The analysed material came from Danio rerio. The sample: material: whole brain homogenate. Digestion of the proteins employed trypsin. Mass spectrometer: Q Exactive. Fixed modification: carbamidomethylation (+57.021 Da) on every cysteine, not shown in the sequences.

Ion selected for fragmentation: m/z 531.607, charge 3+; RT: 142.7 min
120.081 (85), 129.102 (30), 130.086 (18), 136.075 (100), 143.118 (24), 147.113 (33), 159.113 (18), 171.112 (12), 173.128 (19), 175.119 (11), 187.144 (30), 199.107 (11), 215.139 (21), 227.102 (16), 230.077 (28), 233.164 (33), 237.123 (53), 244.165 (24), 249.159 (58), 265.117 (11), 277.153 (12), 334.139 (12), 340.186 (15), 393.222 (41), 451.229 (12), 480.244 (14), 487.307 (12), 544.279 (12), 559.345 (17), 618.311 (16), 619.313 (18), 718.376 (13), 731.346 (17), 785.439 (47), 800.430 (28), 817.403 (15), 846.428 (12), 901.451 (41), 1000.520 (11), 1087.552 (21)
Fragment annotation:
* 147.11 = y1
* 480.24 = y4
* 731.35 = y6
* 901.45 = y8
* 451.23 = y8 2+
* 1000.52 = y9
* 1087.55 = y10
* 544.28 = y10 2+
* 129.10 = y1-H2O
* 130.09 = y1-NH3
* 334.14 = internal FAD
* 120.08 = immonium F
* 136.08 = immonium Y
Candidate: AGLTYSVGINHFADK
How sure: 90%
Modifications: none
Theoretical neutral mass: 1591.7995 Da
Intensity explained: 40%
Cleavages seen: 6 of 14
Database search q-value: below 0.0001
Measured neutral mass: 1591.799 Da